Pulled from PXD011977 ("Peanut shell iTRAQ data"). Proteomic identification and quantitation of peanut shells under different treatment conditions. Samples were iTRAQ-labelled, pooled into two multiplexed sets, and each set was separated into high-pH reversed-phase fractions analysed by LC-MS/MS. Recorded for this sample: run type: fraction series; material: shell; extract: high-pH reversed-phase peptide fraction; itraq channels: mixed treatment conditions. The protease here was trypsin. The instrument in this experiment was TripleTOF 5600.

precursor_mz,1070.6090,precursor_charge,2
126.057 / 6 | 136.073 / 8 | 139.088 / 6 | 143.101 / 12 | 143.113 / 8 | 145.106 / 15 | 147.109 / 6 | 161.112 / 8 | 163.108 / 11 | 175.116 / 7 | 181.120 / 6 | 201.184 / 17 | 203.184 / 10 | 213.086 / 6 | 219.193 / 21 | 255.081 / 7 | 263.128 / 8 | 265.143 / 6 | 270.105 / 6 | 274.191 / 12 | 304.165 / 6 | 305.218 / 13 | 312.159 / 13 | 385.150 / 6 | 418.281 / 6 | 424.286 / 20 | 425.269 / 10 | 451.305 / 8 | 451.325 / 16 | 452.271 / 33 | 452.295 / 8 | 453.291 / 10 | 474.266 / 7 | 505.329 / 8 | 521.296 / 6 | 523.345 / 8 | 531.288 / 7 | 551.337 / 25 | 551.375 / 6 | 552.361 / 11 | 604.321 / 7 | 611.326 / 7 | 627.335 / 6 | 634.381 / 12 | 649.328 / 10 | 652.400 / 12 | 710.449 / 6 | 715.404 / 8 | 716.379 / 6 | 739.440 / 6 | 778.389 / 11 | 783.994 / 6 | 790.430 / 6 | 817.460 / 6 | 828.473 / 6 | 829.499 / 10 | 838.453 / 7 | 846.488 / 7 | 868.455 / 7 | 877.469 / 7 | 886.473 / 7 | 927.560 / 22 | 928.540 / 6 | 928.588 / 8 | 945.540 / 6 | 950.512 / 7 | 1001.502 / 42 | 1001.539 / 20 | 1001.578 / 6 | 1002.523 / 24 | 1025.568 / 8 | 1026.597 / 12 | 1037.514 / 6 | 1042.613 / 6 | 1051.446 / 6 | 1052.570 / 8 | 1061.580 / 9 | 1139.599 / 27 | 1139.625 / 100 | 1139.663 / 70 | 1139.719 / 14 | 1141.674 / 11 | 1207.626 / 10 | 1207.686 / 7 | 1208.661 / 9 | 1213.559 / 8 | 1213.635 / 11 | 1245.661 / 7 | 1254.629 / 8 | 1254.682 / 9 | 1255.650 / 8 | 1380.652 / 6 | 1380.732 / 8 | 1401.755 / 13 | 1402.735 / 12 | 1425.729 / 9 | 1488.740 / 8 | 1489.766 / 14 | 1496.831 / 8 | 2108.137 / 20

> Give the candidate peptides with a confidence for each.
[iTRAQ8plex]-FVTSFDPDVIAIQEVR
Confidence: very high, 99%

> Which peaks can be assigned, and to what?
- 175.116: y1
- 274.191: y2
- 424.286: a1
- 523.345: a2
- 531.288: y4
- 627.335: y5-NH3
- 634.381: b3-H2O
- 652.400: b3
- 715.404: y6
- 739.440: b4
- 927.560: y8
- 1001.539: b6
- 1025.568: y9-NH3
- 1061.580: precursor-H2O²⁺
- 1139.625: y10
- 1254.682: y11
- 1401.755: y12
- 1425.729: b10
- 1488.740: y13

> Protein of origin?
DNA-(apurinic or apyrimidinic site) endonuclease (Ahy_A03g014006, A0A445DWN8), residues 64 to 79 (not unique: other genes encoding it, 1).

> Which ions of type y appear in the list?
y1, y2, y4, y6, y8, y10, y11, y12 and y13.

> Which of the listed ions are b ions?
b3, b4, b6 and b10.